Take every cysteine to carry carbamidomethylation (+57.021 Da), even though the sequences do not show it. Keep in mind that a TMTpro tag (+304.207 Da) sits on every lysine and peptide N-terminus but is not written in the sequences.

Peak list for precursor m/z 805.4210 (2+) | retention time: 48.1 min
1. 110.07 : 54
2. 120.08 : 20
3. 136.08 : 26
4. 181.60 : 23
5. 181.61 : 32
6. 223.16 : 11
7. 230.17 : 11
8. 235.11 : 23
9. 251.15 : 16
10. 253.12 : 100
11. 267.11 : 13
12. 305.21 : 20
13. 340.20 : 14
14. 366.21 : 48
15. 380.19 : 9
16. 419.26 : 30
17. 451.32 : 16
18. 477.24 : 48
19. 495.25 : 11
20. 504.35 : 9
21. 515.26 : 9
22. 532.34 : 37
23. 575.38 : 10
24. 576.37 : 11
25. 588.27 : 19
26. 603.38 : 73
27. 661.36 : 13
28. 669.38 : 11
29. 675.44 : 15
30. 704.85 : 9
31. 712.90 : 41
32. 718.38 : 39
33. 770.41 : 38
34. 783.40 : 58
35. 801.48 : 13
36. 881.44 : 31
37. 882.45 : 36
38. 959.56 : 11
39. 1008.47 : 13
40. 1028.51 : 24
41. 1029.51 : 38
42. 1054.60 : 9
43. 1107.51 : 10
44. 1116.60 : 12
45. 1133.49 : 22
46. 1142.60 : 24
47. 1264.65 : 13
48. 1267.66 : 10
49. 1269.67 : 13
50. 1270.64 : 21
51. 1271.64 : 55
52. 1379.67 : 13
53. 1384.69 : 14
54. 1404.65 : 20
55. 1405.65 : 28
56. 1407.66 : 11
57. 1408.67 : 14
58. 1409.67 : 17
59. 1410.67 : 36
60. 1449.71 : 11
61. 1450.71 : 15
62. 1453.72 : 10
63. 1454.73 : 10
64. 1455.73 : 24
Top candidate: NNGAGYFLEHLA - 0.70 / something else - 0.30
Identified fragments: [(340.20, "y3+"), (419.26, "b1+"), (661.36, "b4+"), (718.38, "b5+"), (881.44, "b6+"), (1028.51, "b7+"), (1270.64, "b9+"), (110.07, "imm H"), (120.08, "imm F"), (136.08, "imm Y"), (305.21, "whole tag")]

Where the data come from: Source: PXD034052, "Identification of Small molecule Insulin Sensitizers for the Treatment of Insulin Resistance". The origin of the sample is Mus musculus. Conditions of this sample: multiplex: pooled TMTpro-16plex channels of mixed experimental conditions. Digestion was done with trypsin. Fragment spectra were generated by HCD and measured on Orbitrap Eclipse.